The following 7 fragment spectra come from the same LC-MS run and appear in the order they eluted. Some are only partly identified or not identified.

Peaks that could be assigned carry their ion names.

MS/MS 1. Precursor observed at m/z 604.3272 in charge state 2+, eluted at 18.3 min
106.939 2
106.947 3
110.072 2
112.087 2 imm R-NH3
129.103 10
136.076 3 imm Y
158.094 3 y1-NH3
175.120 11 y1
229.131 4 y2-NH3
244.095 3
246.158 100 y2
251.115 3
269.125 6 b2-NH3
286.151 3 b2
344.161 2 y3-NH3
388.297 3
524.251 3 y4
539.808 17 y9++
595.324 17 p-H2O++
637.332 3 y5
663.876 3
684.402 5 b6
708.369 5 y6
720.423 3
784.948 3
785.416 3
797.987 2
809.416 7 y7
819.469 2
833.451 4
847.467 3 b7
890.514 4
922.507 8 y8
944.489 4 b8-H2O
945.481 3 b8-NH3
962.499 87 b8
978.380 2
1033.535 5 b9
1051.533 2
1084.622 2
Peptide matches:
1) ERLTALYDAR, 99%

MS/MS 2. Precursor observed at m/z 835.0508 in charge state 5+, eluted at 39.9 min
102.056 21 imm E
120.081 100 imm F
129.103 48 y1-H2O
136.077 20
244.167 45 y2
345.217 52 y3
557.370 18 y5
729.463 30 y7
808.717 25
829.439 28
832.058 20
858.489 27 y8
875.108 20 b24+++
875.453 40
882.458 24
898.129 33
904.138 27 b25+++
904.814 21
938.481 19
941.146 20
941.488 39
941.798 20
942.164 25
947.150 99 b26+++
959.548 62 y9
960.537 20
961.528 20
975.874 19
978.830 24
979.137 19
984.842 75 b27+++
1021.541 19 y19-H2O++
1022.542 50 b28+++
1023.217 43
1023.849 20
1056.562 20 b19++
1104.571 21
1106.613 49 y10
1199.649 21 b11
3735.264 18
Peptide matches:
1) FPIRTTPEGSIKPFEGKPEPGDLESELLFTETALVTPK, 90%

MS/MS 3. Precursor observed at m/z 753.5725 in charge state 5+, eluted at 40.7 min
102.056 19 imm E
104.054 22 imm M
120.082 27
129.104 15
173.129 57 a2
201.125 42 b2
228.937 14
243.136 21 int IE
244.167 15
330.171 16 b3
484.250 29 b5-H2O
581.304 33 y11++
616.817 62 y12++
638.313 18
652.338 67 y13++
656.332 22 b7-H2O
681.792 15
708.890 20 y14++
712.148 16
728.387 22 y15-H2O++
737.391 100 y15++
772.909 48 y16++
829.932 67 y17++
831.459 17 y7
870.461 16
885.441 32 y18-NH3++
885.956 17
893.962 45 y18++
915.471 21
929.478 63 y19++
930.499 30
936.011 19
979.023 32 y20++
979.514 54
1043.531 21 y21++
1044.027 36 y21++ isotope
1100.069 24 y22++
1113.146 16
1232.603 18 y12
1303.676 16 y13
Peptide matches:
1) SIETATAMEEMNASVLEVAQNAGLAAGSADEAKEKAR, 90%

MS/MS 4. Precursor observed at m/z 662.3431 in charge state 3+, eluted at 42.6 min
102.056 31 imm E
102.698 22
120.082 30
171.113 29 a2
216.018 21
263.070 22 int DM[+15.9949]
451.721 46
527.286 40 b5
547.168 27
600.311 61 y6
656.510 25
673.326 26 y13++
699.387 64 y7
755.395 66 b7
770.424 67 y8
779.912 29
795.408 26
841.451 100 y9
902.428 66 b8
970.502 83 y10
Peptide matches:
1) TPTQVLDM[+15.9949]IEAAVSHAASK, 98%

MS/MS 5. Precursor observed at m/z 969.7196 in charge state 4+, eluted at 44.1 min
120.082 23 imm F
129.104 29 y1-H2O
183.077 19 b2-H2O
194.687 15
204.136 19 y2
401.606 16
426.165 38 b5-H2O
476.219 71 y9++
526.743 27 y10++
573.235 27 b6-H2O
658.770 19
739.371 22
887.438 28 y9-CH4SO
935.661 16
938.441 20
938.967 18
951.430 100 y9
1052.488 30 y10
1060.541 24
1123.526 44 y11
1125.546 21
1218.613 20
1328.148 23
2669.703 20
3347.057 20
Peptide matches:
1) EAGADFVGGDDLIEKVKGGFLDFDSAVATPDMM[+15.9949]ASVGK, 30%
2) EAGADFVGGDDLIEKVKGGFLDFDSAVATPDM[+15.9949]MASVGK, 30%
The peaks do not settle the modification site.

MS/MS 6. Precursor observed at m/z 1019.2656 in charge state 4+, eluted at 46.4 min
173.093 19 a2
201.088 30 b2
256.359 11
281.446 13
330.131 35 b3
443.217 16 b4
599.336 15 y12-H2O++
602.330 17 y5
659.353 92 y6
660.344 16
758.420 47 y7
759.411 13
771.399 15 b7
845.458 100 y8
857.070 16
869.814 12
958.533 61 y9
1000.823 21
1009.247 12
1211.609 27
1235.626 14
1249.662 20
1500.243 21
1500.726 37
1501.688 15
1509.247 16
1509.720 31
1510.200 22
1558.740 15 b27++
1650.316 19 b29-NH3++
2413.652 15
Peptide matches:
1) AEEISQIIEQQIQHYESRVEMSETGTVLSVGDQIAR, 90%

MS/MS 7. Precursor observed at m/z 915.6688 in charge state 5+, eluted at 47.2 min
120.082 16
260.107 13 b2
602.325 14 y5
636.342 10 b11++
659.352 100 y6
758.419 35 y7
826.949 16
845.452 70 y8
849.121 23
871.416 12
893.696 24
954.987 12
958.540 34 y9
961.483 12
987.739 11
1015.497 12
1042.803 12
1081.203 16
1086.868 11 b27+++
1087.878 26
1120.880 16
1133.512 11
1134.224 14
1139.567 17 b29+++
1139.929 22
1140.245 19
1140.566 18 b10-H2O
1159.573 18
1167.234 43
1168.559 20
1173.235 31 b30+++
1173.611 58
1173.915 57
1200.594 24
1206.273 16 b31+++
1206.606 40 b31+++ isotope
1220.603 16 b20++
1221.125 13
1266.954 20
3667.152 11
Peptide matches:
1) MQIKAEEISQIIEQQIQHYESRVEMSETGTVLSVGDQIAR, 90%

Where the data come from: Label-free proteomics of sulfate-reducing bacteria grown on different alcohols as electron donors, with lactate as a non-alcohol control, to identify the alcohol dehydrogenases and aldehyde oxidoreductases used. Desulfofundulus kuznetsovii TPOSR was grown on methanol, ethanol, propanediols, butanol, pentanol and heptanol, with and without cobalt and vitamin B12. Desulfofundulus australicum and Solidesulfovibrio carbinolicus were grown on methanol, ethanol and lactate, in biological triplicates. Conditions of this sample: material: cells; genotype: wild type; treatment: electron donor: ethanol; dose: 20 mM; medium: sulfate basal medium with cobalt and vitamin B12; time: mid-exponential phase. Protease used: trypsin. Fragmentation was carried out by HCD, with Orbitrap Exploris 480 as the instrument.